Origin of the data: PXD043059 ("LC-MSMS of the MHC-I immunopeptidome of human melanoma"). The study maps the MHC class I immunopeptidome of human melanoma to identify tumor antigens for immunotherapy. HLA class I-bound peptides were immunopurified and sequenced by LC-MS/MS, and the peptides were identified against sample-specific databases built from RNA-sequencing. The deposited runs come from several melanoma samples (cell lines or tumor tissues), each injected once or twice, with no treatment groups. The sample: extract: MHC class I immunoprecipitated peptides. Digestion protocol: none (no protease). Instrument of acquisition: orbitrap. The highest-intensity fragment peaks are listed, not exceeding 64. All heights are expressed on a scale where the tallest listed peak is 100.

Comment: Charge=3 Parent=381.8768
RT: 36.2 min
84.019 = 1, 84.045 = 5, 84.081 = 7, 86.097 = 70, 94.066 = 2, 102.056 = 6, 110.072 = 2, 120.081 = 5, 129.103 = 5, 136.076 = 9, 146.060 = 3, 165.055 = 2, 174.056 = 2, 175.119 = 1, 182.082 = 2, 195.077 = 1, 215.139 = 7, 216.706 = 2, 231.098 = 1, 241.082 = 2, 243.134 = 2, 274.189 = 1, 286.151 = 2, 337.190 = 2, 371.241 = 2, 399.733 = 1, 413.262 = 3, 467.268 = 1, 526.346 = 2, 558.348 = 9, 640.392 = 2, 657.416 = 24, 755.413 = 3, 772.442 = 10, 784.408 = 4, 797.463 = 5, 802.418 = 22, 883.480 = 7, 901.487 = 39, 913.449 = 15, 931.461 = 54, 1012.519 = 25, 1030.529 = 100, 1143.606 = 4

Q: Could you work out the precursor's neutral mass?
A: The calculation (m/z − 1.00728) × 3 returns 1142.609 Da.

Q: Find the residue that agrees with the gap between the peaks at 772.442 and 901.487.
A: Measured gap 129.045 versus residue mass 129.043: a match to glutamate (E).

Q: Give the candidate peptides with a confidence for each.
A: IEERARQEI, firm, 99%

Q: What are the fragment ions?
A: 84.045 -> E-18 immonium, 86.097 -> L/I immonium, 102.056 -> E immonium, 215.139 -> a2, 243.134 -> b2, 286.151 -> internal-ER, 755.413 -> b6, 772.442 -> y6, 883.480 -> b7, 901.487 -> y7, 1012.519 -> b8, 1030.529 -> y8, 1143.606 -> precursor

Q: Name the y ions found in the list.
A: y6, y7 and y8.

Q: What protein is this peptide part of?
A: Ankyrin repeat domain-containing protein 26 (ANKRD26, Q9UPS8), residues 1482 to 1490.

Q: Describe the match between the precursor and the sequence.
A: By calculation the m/z is 381.8754, which means an error of +3.7 ppm.

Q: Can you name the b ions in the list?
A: b2, b6, b7 and b8.